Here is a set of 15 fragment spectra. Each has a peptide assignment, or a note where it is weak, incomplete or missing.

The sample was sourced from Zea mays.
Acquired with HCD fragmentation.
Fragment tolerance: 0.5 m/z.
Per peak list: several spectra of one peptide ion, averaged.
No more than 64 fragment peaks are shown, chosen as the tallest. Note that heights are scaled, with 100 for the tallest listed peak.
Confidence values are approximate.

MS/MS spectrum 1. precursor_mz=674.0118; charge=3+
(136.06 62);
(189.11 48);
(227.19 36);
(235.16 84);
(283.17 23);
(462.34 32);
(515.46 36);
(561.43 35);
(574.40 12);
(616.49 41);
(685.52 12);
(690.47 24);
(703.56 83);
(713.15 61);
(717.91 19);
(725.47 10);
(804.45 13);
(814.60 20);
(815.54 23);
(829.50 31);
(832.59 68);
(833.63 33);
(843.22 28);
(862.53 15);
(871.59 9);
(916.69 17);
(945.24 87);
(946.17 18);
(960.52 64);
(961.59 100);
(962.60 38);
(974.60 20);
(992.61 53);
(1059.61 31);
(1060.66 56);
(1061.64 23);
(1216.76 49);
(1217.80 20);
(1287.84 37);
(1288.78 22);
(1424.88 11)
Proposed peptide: MGFYPHAGVVEESTIAALK
Confidence in the match: 99%
Monoisotopic mass: 2019.0135 Da; Order not fixed by the main ion series: Y4-P5, G8-V9, I15-K19
Annotated peaks: 961.59 is y(9) | 945.24 is y(18)++ | 703.56 is y(7) | 832.59 is y(8) | 960.52 is b(9) | 136.06 is imm Y | 713.15 is y(14)++ | 1060.66 is y(10) | 1216.76 is y(12) | 189.11 is b(2) | 616.49 is y(6) | 962.60 is y(9) M+1 | 1287.84 is y(13) | 515.46 is y(5) | 833.63 is y(8) M+1 | 1059.61 is b(10) | 843.22 is y(16)++ | 1061.64 is y(10) M+1 | 815.54 is y(8)-NH3 | 1288.78 is y(13) M+1 | 1217.80 is y(12) M+1 | 814.60 is y(8)-H2O | 916.69 is y(17)++ | 804.45 is b(7) | 685.52 is y(7)-H2O | 1424.88 is y(14)

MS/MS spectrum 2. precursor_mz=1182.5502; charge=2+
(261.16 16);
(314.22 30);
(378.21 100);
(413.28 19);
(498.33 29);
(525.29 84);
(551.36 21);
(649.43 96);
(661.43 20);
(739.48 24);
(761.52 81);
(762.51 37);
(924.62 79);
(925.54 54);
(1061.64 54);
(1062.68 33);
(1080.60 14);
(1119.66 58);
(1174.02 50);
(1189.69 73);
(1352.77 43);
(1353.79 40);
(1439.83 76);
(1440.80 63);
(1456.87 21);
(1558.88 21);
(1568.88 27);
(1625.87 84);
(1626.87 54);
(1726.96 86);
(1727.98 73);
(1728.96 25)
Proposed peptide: N[Deamidated]DFFITGESYAGHYIPAFASR
Confidence in the match: 99%
Monoisotopic mass: 2363.0859 Da; Order not fixed by the main ion series: N1-F3, A11-G12, I15-P16, A17-R21
Annotated peaks: 378.21 is b(3) | 1726.96 is y(16) | 1625.87 is y(15) | 525.29 is b(4) | 761.52 is y(7) | 924.62 is y(8) | 1439.83 is y(13) | 1189.69 is y(11) | 1727.98 is y(16) M+1 | 1626.87 is y(15) M+1 | 1061.64 is y(9) | 1174.02 is prec-H2O++ | 1352.77 is y(12) | 1353.79 is y(12) M+1 | 762.51 is y(7) M+1 | 1062.68 is y(9) M+1 | 1568.88 is y(14) | 739.48 is b(6) | 551.36 is y(5)

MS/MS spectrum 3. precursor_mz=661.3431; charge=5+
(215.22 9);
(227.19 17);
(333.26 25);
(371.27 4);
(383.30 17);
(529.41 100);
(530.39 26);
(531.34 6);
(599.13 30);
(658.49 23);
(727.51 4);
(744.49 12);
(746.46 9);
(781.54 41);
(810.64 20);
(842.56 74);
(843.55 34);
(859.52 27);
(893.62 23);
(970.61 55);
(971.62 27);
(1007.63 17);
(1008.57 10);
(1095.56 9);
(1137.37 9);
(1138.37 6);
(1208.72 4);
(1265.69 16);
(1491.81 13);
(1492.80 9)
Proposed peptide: REIDASAVKPEPAGDDARPVESIGIAEPVDAK
Confidence in the match: 60%
Annotated peaks: 529.41 is y(5) | 842.56 is y(8) or b(8) | 970.61 is b(9) | 599.13 is b(11)++ | 971.62 is b(9) M+1 | 530.39 is y(5) M+1 | 333.26 is y(3) | 658.49 is y(6) | 1265.69 is a(12) | 1137.37 is b(22)-H2O++ | 746.46 is y(22)+++ | 371.27 is a(3)

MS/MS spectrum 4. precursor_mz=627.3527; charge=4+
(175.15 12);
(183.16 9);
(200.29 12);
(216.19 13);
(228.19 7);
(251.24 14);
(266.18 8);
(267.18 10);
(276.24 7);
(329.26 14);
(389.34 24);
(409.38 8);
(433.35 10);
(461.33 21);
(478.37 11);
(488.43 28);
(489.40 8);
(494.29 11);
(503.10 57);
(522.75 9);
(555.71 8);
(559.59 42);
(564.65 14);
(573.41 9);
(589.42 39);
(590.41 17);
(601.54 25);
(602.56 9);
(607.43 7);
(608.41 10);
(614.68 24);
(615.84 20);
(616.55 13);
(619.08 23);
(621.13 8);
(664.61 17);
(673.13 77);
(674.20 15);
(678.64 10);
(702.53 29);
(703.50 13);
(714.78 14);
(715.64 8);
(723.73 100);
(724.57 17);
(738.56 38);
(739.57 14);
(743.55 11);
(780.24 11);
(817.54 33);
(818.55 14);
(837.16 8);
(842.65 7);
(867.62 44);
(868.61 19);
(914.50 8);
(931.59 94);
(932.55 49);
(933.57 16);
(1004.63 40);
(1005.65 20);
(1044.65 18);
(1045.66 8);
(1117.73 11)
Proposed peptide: QVIHQLDNLTNLLHEHLVLTR
Confidence in the match: 99%
Monoisotopic mass: 2505.3816 Da; Order not fixed by the main ion series: Q1-V2, I3-H4, Q5-D7, N11-L12
Annotated peaks: 723.73 is y(12)++ | 931.59 is b(8)-NH3 | 673.13 is y(11)++ | 503.10 is y(8)++ | 932.55 is b(8)-NH3 M+1 | 867.62 is y(7) | 559.59 is y(9)++ | 1004.63 is y(8) | 589.42 is b(5)-NH3 | 738.56 is y(6) | 817.54 is b(7)-NH3 | 702.53 is b(6)-NH3 | 488.43 is y(4) | 601.54 is y(5) | 389.34 is y(3) | 461.33 is b(4)-NH3 | 1005.65 is y(8) M+1 | 868.61 is y(7) M+1 | 1044.65 is b(9)-NH3 | 590.41 is b(5)-NH3 M+1 | 739.57 is y(6) M+1 | 818.55 is b(7)-NH3 M+1 | 703.50 is b(6)-NH3 M+1 | 175.15 is y(1) | 200.29 is a(2) | 1117.73 is y(9) | 780.24 is y(13)++ | 478.37 is b(4) | 602.56 is y(5) M+1 | 489.40 is y(4) M+1 | 1045.66 is b(9)-NH3 M+1 | 837.16 is y(14)++ | 276.24 is y(2) | 228.19 is b(2)

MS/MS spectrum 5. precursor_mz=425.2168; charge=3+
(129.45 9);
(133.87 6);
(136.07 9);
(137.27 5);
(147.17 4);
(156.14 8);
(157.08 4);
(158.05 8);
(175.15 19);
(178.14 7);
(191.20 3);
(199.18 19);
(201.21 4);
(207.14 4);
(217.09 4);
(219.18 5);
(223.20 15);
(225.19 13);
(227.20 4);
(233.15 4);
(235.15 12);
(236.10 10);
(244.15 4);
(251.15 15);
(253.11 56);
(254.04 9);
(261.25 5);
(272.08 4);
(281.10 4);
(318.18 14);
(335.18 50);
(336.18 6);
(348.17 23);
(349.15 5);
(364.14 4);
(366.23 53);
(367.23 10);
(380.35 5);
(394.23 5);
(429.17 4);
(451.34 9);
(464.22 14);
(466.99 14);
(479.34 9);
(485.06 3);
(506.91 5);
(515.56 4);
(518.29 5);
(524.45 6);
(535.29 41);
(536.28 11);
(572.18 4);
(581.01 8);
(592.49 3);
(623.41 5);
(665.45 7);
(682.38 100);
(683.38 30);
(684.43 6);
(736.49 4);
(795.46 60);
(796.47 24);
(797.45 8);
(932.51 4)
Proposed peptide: LLDHLFAEC[Carbamidomethyl]R
Confidence in the match: 99%
Monoisotopic mass: 1272.6285 Da; Order not fixed by the main ion series: none
Annotated peaks: 682.38 is y(5) | 795.46 is y(6) | 335.18 is y(2) | 535.29 is y(4) | 683.38 is y(5) M+1 | 796.47 is y(6) M+1 | 199.18 is a(2) | 175.15 is y(1) | 318.18 is y(2)-NH3 | 464.22 is y(3) | 466.99 is y(7)++ | 536.28 is y(4) M+1 | 451.34 is a(4) | 479.34 is b(4) | 581.01 is y(9)++ | 524.45 is y(8)++ | 518.29 is y(4)-NH3 | 932.51 is y(7) | 227.20 is b(2) | 592.49 is b(5)

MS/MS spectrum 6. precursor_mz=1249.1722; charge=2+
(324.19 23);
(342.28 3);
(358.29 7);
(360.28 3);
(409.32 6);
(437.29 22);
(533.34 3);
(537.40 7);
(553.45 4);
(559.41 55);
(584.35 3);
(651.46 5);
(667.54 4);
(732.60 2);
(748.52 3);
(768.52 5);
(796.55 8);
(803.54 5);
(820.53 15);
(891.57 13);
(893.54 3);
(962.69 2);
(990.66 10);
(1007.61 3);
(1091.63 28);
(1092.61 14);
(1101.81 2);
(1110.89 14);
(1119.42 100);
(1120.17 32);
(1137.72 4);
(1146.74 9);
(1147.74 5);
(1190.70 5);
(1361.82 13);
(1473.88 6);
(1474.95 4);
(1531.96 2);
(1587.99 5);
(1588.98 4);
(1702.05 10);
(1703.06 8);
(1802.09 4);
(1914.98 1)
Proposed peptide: M[Oxidation]LPPELVNNILGVSLANFPDLSK
Confidence in the match: 99%
Monoisotopic mass: 2496.3298 Da; Order not fixed by the main ion series: M1-L2, P4-E5, L6-V7, L11-G12, S14-L15, N17-F18, P19-K23
Annotated peaks: 1119.42 is y(21)++ | 559.41 is y(5) | 1091.63 is y(10) | 437.29 is b(4)-H2O | 820.53 is y(7) | 1092.61 is y(10) M+1 | 891.57 is y(8) | 1702.05 is y(16) | 796.55 is b(7) | 1703.06 is y(16) M+1 | 358.29 is b(3) | 1473.88 is y(14) | 1190.70 is y(11) | 768.52 is a(7) | 1587.99 is y(15) | 803.54 is y(7)-NH3 | 1137.72 is b(10) | 1474.95 is y(14) M+1 | 584.35 is b(5) | 893.54 is b(8)-NH3 | 1007.61 is b(9)-NH3

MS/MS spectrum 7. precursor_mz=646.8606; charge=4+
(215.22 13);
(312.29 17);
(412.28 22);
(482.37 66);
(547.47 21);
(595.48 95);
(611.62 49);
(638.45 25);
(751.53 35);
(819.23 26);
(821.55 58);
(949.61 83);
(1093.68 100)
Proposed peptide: LHEVGTLAQITSIQGDQVVLLGHR
Confidence in the match: 90%
Monoisotopic mass: 2583.4133 Da; Order not fixed by the main ion series: L1-A8, I10-I13, G15-V19, L21-G22, H23-R24
Annotated peaks: 1093.68 is y(10) | 595.48 is y(5) | 949.61 is b(9) | 482.37 is y(4) | 821.55 is b(8) | 611.62 is y(11)++ | 547.47 is y(10)++ | 312.29 is y(2)

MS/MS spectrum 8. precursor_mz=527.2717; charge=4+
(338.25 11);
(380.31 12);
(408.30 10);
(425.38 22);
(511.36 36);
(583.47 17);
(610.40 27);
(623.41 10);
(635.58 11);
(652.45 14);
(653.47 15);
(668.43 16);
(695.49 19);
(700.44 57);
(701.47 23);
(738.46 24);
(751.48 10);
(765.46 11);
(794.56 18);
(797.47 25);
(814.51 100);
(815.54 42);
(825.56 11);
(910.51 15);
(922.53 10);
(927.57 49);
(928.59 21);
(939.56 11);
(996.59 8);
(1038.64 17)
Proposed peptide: LAMLHEVQEQLNSTHVEK
Confidence in the match: 90%
Monoisotopic mass: 2105.0575 Da; Order not fixed by the main ion series: A2-E6, E9-Q10, S13-K18
Annotated peaks: 814.51 is y(7) | 700.44 is y(6) | 927.57 is y(8) | 815.54 is y(7) M+1 | 797.47 is y(7)-NH3 | 738.46 is b(13)-H2O++ | 701.47 is y(6) M+1 | 928.59 is y(8) M+1 | 695.49 is b(6) | 794.56 is b(7) | 1038.64 is y(9)-NH3 | 910.51 is y(8)-NH3 | 922.53 is b(8) | 996.59 is y(17)++

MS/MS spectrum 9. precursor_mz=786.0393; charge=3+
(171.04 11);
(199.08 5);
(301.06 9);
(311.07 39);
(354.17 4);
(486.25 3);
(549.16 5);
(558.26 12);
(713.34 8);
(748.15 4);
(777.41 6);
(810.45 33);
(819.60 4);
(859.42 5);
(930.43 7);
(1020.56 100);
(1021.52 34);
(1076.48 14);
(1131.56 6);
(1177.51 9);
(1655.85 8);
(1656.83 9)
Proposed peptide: NTNADGKPFSFTFAYHTYFK
Confidence in the match: 60%
Annotated peaks: 1076.48 is y(8) | 558.26 is y(4) | 1656.83 is y(13) M+1 | 1177.51 is y(9) | 1655.85 is y(13) | 199.08 is b(2)-NH3 | 819.60 is y(13)-H2O++ | 748.15 is y(19)+++

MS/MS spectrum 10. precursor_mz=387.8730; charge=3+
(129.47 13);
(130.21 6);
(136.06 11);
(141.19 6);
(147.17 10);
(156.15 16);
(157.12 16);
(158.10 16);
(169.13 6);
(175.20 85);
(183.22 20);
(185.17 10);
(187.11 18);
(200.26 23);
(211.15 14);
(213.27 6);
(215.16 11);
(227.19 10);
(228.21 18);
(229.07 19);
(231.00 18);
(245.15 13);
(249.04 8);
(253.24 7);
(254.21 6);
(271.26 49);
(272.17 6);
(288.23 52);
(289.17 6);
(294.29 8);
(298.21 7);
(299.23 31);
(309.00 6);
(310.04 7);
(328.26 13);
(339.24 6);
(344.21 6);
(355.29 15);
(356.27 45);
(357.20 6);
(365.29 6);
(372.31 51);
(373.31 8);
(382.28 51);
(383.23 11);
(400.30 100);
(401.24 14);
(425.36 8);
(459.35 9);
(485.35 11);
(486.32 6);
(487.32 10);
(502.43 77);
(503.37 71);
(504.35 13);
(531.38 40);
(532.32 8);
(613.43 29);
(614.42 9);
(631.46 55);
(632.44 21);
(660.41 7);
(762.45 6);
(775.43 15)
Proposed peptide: RAATMEDVLR
Confidence in the match: 99%
Monoisotopic mass: 1160.5972 Da; Order not fixed by the main ion series: R1-A2
Annotated peaks: 400.30 is b(4) | 175.20 is y(1) | 502.43 is y(4) | 631.46 is y(5) | 288.23 is y(2) | 271.26 is a(3) | 531.38 is b(5) | 299.23 is b(3) | 613.43 is y(5)-H2O | 200.26 is a(2) | 632.44 is y(5) M+1 | 228.21 is b(2) | 775.43 is b(7) | 211.15 is b(2)-NH3 | 401.24 is b(4) M+1 | 485.35 is y(4)-NH3 or b(9)-H2O++ | 614.42 is y(5)-H2O M+1 | 532.32 is b(5) M+1 | 660.41 is b(6) | 762.45 is y(6)

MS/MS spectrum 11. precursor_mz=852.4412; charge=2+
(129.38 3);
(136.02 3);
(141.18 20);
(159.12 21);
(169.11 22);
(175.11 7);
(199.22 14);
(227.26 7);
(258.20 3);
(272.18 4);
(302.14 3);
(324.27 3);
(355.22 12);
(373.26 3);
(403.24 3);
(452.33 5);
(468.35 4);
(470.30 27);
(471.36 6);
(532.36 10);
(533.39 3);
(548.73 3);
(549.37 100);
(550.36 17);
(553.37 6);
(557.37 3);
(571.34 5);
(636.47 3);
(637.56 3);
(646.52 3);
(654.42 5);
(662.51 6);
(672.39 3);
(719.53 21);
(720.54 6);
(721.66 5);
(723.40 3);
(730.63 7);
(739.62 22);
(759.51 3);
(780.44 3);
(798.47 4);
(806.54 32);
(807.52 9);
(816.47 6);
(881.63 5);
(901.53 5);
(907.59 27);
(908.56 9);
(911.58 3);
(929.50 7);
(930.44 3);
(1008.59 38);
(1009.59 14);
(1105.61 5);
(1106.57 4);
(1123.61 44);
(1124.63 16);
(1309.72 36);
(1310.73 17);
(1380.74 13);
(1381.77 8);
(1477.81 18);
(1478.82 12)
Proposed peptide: LLPAWDTTSGIPYNR
Confidence in the match: 99%
Monoisotopic mass: 1702.8679 Da; Order not fixed by the main ion series: Y13-N14
Annotated peaks: 549.37 is y(4) | 1123.61 is y(10) | 1008.59 is y(9) | 1309.72 is y(11) | 806.54 is y(7) | 907.59 is y(8) | 739.62 is y(13)++ | 159.12 is imm W | 719.53 is y(6) | 1477.81 is y(13) | 550.36 is y(4) M+1 | 1310.73 is y(11) M+1 | 1124.63 is y(10) M+1 | 199.22 is a(2) | 1009.59 is y(9) M+1 | 1380.74 is y(12) | 1478.82 is y(13) M+1 | 532.36 is y(4)-NH3 | 807.52 is y(7) M+1 | 908.56 is y(8) M+1 | 1381.77 is y(12) M+1 | 227.26 is b(2) | 175.11 is y(1) | 662.51 is y(5) | 720.54 is y(6) M+1 | 1105.61 is y(10)-H2O | 452.33 is y(3) | 272.18 is y(2)-NH3 | 780.44 is b(7)-NH3 | 324.27 is b(3) | 533.39 is y(4)-NH3 M+1

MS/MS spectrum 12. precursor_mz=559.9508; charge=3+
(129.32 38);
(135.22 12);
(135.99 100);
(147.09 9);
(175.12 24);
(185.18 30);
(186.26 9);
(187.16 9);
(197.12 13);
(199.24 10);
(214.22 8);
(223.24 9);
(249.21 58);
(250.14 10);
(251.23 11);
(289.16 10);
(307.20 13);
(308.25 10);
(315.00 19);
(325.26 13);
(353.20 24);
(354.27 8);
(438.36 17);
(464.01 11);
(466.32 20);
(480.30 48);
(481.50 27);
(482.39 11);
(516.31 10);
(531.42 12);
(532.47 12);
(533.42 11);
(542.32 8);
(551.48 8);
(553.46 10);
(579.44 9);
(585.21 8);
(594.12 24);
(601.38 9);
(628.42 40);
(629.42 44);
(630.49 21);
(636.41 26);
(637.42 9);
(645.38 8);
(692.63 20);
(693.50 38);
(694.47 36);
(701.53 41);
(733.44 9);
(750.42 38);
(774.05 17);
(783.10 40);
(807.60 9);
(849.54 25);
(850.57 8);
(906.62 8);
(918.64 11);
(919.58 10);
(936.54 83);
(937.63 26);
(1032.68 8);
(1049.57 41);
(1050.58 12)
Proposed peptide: LYGGTHLSVNGVSSMR
Confidence in the match: 99%
Monoisotopic mass: 1676.8304 Da; Order not fixed by the main ion series: G3-T5, S14-M15
Annotated peaks: 135.99 is imm Y | 936.54 is y(9) | 249.21 is a(2) | 480.30 is y(4) | 629.42 is b(6) | 701.53 is y(14)++ | 1049.57 is y(10) | 783.10 is y(15)++ | 750.42 is y(7) | 937.63 is y(9) M+1 | 636.41 is y(6) | 849.54 is y(8) | 175.12 is y(1) | 594.12 is y(11)++ | 630.49 is b(6) M+1 | 774.05 is y(15)-H2O++ | 197.12 is y(3)++ | 1050.58 is y(10) M+1 | 289.16 is y(2)-NH3 | 733.44 is y(7)-NH3 | 579.44 is y(5) | 637.42 is y(6) M+1 | 601.38 is a(6) | 850.57 is y(8) M+1

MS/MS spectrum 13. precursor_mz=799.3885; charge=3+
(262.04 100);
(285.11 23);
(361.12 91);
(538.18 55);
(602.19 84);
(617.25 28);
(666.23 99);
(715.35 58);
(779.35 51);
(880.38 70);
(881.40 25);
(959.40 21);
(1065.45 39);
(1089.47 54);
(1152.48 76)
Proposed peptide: NFVGQAATTSPGLSGQTIQESM[Oxidation]R
Confidence in the match: 90%
Monoisotopic mass: 2395.1438 Da; Order not fixed by the main ion series: N1-F2, G4-A6, A7-L13, G15-Q16, E20-R23
Annotated peaks: 262.04 is b(2) | 666.23 is y(5) | 361.12 is b(3) | 1152.48 is y(10) | 880.38 is y(7) | 538.18 is y(4) | 779.35 is y(6) | 1065.45 is y(9) | 617.25 is b(6) | 881.40 is y(7) M+1 | 959.40 is b(10)-H2O

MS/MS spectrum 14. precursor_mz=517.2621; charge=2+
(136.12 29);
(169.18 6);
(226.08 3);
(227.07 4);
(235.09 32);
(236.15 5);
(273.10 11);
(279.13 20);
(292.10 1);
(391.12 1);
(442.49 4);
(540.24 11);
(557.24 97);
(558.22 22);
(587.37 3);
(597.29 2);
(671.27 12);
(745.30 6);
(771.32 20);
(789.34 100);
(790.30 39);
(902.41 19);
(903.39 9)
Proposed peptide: MLMTPGVER
Confidence in the match: 90%
Monoisotopic mass: 1032.5096 Da; Order not fixed by the main ion series: M3-T4, P5-R9
Annotated peaks: 789.34 is y(7) | 557.24 is y(5) | 790.30 is y(7) M+1 | 558.22 is y(5) M+1 | 771.32 is y(7)-H2O | 279.13 is y(5)++ | 902.41 is y(8) | 540.24 is y(5)-NH3 | 903.39 is y(8) M+1 | 227.07 is b(2)-H2O

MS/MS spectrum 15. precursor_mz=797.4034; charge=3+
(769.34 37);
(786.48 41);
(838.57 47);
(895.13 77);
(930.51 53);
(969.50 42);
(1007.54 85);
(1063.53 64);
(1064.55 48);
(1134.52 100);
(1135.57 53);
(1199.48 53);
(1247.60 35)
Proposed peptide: M[Oxidation]VNQLLAGVHIASAAEAM[Oxidation]SFAAR
Confidence in the match: 60%
Annotated peaks: 895.13 is y(18)++ | 838.57 is y(17)++ | 969.50 is y(9) | 786.48 is b(7) | 769.34 is y(7)